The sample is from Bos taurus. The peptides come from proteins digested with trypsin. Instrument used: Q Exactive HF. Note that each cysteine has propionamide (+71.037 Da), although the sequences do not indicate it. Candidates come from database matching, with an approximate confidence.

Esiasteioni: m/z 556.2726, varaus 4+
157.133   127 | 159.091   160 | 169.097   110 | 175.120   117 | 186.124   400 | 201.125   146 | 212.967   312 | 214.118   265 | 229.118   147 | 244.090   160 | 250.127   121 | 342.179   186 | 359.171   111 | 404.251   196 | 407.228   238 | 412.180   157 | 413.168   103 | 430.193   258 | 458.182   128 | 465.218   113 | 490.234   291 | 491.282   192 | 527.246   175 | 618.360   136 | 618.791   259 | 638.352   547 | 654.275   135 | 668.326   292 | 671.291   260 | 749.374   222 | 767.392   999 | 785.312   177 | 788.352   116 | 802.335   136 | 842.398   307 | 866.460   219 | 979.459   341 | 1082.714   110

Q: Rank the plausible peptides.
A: QDVSPFNVVAWHGNYTPYK (almost certain)

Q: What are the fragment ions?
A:
ion	m/z
imm(W)	159.09
b2	244.09
PFN internal	359.17
y3	407.23
b4-18	412.18
b4-17	413.17
b4	430.19
y8^2	490.23
b5	527.25
y10^2	618.79
y11^2	668.33
b7	788.35
y7	842.40
y8	979.46
Further peaks fit a co-eluting peptide: NVQAEEMVEFSSGLK (3+, m/z 556.60): b2 214.12, b3 342.18, y4 404.25, y5 491.28, y6 638.35, y7 767.39, b7 802.34, y8 866.46